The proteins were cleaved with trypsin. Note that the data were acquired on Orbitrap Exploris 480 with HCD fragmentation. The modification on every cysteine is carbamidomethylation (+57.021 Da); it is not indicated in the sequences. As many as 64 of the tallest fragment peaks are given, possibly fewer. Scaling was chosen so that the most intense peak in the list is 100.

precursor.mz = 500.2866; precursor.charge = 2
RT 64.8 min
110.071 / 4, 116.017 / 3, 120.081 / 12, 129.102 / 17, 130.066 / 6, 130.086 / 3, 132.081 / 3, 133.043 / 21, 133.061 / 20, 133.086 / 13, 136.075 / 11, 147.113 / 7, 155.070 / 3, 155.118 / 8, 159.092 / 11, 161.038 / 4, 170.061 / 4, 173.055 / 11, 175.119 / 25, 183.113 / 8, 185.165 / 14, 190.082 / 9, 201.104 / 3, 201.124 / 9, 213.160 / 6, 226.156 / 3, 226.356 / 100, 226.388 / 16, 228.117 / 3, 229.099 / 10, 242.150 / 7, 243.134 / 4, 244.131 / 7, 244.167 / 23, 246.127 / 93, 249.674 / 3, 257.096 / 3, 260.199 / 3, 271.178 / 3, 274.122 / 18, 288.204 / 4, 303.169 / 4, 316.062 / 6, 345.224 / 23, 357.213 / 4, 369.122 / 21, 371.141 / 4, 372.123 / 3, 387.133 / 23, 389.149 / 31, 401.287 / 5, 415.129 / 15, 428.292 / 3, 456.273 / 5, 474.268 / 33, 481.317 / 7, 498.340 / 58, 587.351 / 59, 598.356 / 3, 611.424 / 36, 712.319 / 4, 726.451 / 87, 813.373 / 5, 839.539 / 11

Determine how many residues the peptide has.
The peptide is 8 residues long.

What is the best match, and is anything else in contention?
CLDLPLLR (99%)

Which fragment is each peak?
246.13: a(2)
726.45: y(6)
498.34: y(4)
611.42: y(5)
389.15: b(3)
175.12: y(1)
133.04: a(1)
274.12: b(2)
839.54: y(7)
481.32: y(4)-NH3
401.29: y(3)
288.20: y(2)
371.14: b(3)-H2O
249.67: y(4)++
271.18: y(2)-NH3

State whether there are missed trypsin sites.
No site was missed.